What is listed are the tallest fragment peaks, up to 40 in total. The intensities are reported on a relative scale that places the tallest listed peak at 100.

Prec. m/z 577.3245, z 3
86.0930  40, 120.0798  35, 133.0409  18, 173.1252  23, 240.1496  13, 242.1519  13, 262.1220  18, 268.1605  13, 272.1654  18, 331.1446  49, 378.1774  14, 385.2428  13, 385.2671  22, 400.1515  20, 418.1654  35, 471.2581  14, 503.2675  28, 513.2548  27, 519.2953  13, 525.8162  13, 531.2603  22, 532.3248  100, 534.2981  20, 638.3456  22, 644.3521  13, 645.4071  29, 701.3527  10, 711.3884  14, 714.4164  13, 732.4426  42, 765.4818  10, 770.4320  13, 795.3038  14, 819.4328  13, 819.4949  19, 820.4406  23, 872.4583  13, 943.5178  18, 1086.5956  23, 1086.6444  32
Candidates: {"SLC[Carbamidomethyl]GIIPGLSSIFLPR": "fairly confident"}
Modifications: carbamidomethylation on C3; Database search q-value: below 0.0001; Protein: Zinc transporter 6 (SLC30A6, Q6NXT4); Position in protein: 182-197; Precursor neutral mass: 1728.952 Da
Fragment ions:
86.0930  40 = unknown, 120.0798  35 = immonium F, 133.0409  18 = unknown, 173.1252  23 = a2, 240.1496  13 = unknown, 242.1519  13 = unknown, 262.1220  18 = unknown, 268.1605  13 = unknown, 272.1654  18 = unknown, 331.1446  49 = LC[Carbamidomethyl]G internal, 378.1774  14 = unknown, 385.2428  13 = unknown, 385.2671  22 = unknown, 400.1515  20 = unknown, 418.1654  35 = unknown, 471.2581  14 = unknown, 503.2675  28 = a5, 513.2548  27 = b5-H2O, 519.2953  13 = unknown, 525.8162  13 = unknown, 531.2603  22 = b5, 532.3248  100 = y4, 534.2981  20 = unknown, 638.3456  22 = unknown, 644.3521  13 = b6, 645.4071  29 = y5, 701.3527  10 = unknown, 711.3884  14 = unknown, 714.4164  13 = unknown, 732.4426  42 = y6, 765.4818  10 = unknown, 770.4320  13 = unknown, 795.3038  14 = unknown, 819.4328  13 = unknown, 819.4949  19 = unknown, 820.4406  23 = unknown, 872.4583  13 = unknown, 943.5178  18 = unknown, 1086.5956  23 = unknown, 1086.6444  32 = y10

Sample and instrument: The sample was obtained from Homo sapiens. Enzyme used for proteolysis: trypsin. Measurements were performed with TripleTOF 5600 as the instrument.